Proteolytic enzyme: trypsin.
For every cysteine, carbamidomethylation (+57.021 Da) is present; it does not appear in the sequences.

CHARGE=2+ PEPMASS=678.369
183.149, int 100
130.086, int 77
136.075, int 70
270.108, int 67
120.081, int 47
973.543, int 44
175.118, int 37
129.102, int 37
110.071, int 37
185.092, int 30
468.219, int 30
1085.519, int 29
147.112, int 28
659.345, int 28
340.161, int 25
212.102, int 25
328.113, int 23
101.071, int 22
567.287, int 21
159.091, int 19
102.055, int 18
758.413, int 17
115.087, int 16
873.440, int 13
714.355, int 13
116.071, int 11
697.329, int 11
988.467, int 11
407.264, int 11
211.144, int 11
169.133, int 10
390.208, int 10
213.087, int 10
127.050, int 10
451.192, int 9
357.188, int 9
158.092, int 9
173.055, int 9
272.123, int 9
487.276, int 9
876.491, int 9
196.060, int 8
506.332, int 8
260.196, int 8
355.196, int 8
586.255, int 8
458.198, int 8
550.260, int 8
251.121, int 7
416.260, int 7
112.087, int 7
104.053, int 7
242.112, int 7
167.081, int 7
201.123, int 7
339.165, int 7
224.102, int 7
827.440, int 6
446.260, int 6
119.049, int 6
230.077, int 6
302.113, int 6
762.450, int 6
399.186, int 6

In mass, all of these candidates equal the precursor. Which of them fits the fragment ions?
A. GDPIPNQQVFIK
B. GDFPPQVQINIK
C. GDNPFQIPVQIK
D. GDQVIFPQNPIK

(A)

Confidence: 0.99
Identified fragments: 130.086: y1-NH3+ | 270.108: b3+ | 120.081: immonium F | 973.543: y8+ | 129.102: y1-H2O+ | 468.219: int(PNQQ) | 147.112: y1+ | 340.161: int(PNQ) | 101.071: immonium Q | 567.287: int(PNQQV) | 714.355: int(PNQQVF) | 407.264: y3+ | 173.055: b2+ | 487.276: y8++ | 876.491: y7+ | 506.332: y4+ | 260.196: y2+ | 242.112: a3+ | 762.450: y6+